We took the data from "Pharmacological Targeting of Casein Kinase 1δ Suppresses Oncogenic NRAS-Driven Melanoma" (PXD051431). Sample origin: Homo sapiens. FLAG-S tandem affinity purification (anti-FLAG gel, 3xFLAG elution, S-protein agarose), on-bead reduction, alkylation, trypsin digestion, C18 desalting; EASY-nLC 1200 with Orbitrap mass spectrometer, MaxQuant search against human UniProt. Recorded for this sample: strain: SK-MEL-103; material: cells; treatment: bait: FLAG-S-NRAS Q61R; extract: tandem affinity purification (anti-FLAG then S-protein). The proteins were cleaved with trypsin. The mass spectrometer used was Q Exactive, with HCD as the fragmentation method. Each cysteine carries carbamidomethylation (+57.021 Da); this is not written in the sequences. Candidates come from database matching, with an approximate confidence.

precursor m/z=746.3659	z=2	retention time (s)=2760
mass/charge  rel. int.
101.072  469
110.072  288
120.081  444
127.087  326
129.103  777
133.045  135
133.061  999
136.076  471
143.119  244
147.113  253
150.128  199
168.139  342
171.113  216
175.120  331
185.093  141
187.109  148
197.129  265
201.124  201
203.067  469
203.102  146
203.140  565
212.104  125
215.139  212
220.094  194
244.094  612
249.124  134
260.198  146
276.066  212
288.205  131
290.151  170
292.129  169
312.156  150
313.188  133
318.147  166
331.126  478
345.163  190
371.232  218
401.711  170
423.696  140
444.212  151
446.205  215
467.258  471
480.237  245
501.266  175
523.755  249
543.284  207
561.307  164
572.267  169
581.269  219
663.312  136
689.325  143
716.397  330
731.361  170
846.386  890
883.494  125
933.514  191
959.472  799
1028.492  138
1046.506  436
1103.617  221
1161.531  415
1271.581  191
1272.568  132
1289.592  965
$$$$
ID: KLEGDSTDLSDQIA (confidence 0.99)
Modifications: none
Monoisotopic mass: 1490.7100 Da
Precursor error: +4.8 ppm
Share of listed intensity explained: 39%
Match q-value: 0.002
Organism: Homo sapiens
Neutral mass: 1490.717 Da
Cleavage: one end was not made by the enzyme
Stretches of unproven order: K1-E3, G4-D5, S6-T7, I13-A14
Ions assigned: {"immonium Q": 101.072, "y(2)": 203.140, "y(3)-18": 313.188, "int. SDQ": 331.126, "b(3)": 371.232, "b(8)(2+)": 423.696, "int. LSDQ": 444.212, "b(9)(2+)": 480.237, "b(10)(2+)": 523.755, "b(5)": 543.284, "b(11)-18(2+)": 572.267, "b(11)(2+)": 581.269, "b(7)": 731.361, "b(8)": 846.386, "b(9)": 959.472, "b(10)-18": 1028.492, "b(10)": 1046.506, "b(11)": 1161.531, "b(12)-18": 1271.581, "b(12)-17": 1272.568, "b(12)": 1289.592}